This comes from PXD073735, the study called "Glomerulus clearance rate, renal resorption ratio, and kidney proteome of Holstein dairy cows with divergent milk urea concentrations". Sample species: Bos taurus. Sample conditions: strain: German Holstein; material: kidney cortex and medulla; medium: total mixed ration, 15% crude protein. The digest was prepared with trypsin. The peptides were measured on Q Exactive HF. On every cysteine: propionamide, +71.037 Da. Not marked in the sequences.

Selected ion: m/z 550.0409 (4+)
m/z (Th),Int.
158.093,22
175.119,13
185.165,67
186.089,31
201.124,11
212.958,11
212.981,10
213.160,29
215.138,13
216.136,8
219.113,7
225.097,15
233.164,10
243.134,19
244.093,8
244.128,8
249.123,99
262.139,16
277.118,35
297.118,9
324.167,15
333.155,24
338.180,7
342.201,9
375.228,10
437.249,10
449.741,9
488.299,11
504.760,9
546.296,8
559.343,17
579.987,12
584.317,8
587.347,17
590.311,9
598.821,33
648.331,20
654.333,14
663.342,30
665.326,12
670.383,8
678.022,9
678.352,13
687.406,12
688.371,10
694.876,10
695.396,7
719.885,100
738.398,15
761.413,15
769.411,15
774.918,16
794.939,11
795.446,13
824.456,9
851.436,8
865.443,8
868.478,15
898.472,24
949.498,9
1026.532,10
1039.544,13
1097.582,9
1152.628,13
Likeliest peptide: FENAFLSHVISQHQALLS(fo)K, probability 0.90
Mods: formylation on S18; Molecular formula: C100H153N27O29; Matched intensity: 36%; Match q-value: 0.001; Species: Bos taurus
Peak identities: y2-H2O at 244.128 | a2 at 249.123 | y2 at 262.139 | b2 at 277.118 | SHV internal at 324.167 | NAF internal at 333.155 | LSH internal at 338.180 | LLS(fo) internal at 342.201 | y3 at 375.228 | LSHV internal at 437.249 | y4 at 488.299 | y5 at 559.343 | y6-NH3 at 670.383 | b12-H2O^2+ at 678.352 | y6 at 687.406 | y12^2+ at 694.876 | y13^2+ at 738.398 | y14^2+ at 794.939 | y14^2+ iso1 at 795.446 | y7 at 824.456 | y15^2+ at 868.478 | y9 at 1039.544 | y10 at 1152.628